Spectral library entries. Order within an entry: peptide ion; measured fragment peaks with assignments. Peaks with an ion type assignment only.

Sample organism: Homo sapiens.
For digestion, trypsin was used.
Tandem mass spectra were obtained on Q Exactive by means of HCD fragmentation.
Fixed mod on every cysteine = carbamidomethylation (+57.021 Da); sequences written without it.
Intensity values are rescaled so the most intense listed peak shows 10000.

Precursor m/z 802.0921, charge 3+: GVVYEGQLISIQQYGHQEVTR
175.121 ... 2660 y1
256.169 ... 6573 b3
299.175 ... 3283 internal-GQL
632.338 ... 2372 y5
779.906 ... 6269 y13++
826.430 ... 5280 y7
836.458 ... 4720 y14++
928.989 ... 8074 y16++
993.507 ... 5146 y17++
1075.039 ... 4655 y18++
1245.614 ... 7380 y10
1358.683 ... 2439 y11
1445.711 ... 10000 y12
1558.801 ... 2711 y13
P(correct): 0.99

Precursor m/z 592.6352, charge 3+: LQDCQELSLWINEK
129.103 ... 8492 y1-H2O
130.088 ... 4476 y1-NH3
147.115 ... 9843 y1
159.094 ... 8072 W immonium
390.202 ... 6280 y3
503.286 ... 5622 y4
689.373 ... 10000 y5
774.317 ... 3570 b6
802.445 ... 3988 y6
889.481 ... 6614 y7
P(correct): 0.99